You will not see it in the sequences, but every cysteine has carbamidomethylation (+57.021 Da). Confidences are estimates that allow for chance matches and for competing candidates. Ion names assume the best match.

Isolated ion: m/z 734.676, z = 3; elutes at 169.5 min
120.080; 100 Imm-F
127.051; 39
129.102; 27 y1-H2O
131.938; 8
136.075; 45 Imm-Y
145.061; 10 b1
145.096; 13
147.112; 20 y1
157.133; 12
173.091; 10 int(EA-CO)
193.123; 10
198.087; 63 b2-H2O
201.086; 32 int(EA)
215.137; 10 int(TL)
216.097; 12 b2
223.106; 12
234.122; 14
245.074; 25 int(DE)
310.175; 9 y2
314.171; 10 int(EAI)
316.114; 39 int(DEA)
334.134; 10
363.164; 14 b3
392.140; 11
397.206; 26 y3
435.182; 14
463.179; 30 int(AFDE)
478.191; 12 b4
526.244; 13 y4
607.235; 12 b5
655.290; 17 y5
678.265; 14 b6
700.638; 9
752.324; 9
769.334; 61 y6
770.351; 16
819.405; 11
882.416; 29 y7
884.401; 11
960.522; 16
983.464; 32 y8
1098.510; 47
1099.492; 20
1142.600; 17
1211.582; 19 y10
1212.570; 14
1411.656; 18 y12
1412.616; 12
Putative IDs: {"[Carbamyl]-TAFDEAIAELDTLNEESYK": 0.90}
Modifications: carbamylation on the N-terminus | Molecular formula: C95H144N22O38 | Matched intensity: 69% | Taxon: Homo sapiens | Observed mass: 2201.006 Da | Stretches of unproven order: A8-E9, L10-D11

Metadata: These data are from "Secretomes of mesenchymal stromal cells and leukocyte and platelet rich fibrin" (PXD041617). This one is from Homo sapiens. Sample conditions: material: L-PRF conditioned medium; extract: conditioned medium, 3 kDa ultrafiltration. The sample was digested using trypsin. Spectra from LTQ Orbitrap Elite, fragmentation method HCD.